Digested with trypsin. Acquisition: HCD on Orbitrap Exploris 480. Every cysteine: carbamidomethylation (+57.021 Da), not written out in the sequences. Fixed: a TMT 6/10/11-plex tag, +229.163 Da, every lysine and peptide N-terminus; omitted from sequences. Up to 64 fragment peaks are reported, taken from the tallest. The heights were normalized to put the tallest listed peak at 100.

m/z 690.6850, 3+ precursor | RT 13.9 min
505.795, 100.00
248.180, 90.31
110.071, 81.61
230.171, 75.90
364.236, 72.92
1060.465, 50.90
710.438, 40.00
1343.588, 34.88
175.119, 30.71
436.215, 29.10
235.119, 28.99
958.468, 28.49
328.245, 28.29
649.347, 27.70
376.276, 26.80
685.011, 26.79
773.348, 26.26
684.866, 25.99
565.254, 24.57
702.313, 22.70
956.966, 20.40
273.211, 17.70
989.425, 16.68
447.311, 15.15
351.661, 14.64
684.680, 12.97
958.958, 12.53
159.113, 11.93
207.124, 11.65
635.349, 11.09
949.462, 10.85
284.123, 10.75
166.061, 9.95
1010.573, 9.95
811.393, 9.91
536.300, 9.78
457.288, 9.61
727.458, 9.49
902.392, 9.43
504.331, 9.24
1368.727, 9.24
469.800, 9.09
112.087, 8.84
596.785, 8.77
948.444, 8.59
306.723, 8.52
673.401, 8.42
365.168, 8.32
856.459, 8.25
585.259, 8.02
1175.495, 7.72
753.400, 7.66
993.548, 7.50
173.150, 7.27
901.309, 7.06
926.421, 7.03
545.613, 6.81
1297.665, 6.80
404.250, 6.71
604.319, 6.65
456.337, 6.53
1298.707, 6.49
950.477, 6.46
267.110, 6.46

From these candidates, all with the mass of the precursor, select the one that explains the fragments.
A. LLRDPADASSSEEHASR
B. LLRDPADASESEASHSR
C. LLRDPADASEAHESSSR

C
A count of matched b and y ions gives 12 for A, 14 for B and 21 for C.

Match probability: 0.99
Identified fragments: 110.07 imm. H, 112.09 imm. R-NH3, 175.12 y(1), 230.17 cleaved tag, 267.11 int(HE), 284.12 int(DPA), 306.72 b(3)++, 351.66 y(6)++, 364.24 b(4)++, 404.25 b(5)-NH3++, 436.22 y(4), 456.34 b(2), 505.80 b(7)++, 565.25 y(5), 649.35 b(10)++, 684.68 precursor-H2O+++, 684.87 b(11)++, 685.01 precursor-NH3+++, 702.31 y(6), 710.44 b(4)-NH3, 727.46 b(4), 753.40 b(12)++, 773.35 y(7), 902.39 y(8), 989.43 y(9), 993.55 b(7)-NH3, 1010.57 b(7), 1060.47 y(10), 1175.50 y(11), 1343.59 y(13), 1368.73 b(11)